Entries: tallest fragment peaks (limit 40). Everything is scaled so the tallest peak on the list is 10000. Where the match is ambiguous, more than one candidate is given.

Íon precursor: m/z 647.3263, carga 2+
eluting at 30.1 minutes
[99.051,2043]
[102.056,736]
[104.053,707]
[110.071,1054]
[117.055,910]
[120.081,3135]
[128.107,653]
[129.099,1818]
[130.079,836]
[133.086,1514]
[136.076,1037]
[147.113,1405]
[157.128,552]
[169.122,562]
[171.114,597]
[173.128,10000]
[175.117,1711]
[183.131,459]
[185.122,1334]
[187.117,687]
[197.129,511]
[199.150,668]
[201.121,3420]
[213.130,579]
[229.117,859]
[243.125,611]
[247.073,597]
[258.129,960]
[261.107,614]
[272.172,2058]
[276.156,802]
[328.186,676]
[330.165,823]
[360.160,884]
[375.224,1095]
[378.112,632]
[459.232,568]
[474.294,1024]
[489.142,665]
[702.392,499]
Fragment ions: 147.113 [y1 +K], 276.156 [y2 +E], 375.224 [y3 +V], 474.294 [y4 +V], 702.392 [y6 +DI], 201.121 [b2 +SI], 330.165 [b3 +E], 173.128 [a2], 328.186 [int(DIV)], 360.160 [int(MDI)], 378.112 [int(MMD)], 102.056 [immonium E], 104.053 [immonium M]
Sequences that fit:
1) SIEMMDIVVEK [0.99]
Modifications: none
Precursor error: +1.9 ppm
Explained intensity: 45%
Protein match: Potassium voltage-gated channel subfamily B member 1 (Kcnb1, Q03717)
Protein positions: 457-467
Organism: Mus musculus
Measured neutral mass: 1292.638 Da
Residues whose order the peaks leave open: S1-I2, D6-I7

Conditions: The biological material was derived from Mus musculus. Recorded for this sample: strain: C57BL/6J; material: retina; extract: global proteome (no glycan enrichment). Peptides were produced with trypsin as the protease. MS/MS acquired on LTQ Orbitrap Velos.